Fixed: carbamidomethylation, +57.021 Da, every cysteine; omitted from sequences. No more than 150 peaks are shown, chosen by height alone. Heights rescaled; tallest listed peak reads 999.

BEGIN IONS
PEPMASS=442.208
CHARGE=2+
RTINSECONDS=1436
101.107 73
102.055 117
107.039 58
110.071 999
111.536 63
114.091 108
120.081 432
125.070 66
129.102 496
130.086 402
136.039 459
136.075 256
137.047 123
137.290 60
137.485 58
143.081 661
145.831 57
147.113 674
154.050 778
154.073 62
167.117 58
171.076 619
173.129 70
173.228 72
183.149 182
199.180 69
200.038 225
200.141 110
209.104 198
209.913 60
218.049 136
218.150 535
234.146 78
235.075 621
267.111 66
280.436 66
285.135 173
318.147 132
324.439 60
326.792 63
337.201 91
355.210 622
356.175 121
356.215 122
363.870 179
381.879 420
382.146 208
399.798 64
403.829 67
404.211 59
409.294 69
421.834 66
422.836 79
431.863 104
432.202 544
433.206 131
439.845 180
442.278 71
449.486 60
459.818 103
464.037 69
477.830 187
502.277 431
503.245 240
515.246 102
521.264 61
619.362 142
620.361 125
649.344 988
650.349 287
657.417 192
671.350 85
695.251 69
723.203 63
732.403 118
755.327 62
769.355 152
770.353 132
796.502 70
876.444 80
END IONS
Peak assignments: y1 at 147.113, y2 at 218.150, y3 at 355.210, y4 at 502.277, y5 at 649.344, b2 at 235.075, b3 at 382.146, y1-H2O at 129.102, y1-NH3 at 130.086, y2-H2O at 200.141, b2-CH4SO at 171.076, b3-CH4SO at 318.147, internal FHA at 356.175, internal FFH at 432.202, imm(K) at 101.107, imm(H) at 110.071, imm(F) at 120.081, y3+i at 356.215, internal FFH+i at 433.206, y5+i at 650.349
Peptide call: SM[Oxidation]FFHAK [very strong]
Formula: C41H58N10O10S; Theoretical neutral mass: 882.4058 Da; Backbone bonds with an ion: 5 of 6; Neutral mass: 882.401 Da; Residues whose order the peaks leave open: S1-M2

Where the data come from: The origin of the sample is Homo sapiens. Cleaved with trypsin. Frag. method: HCD.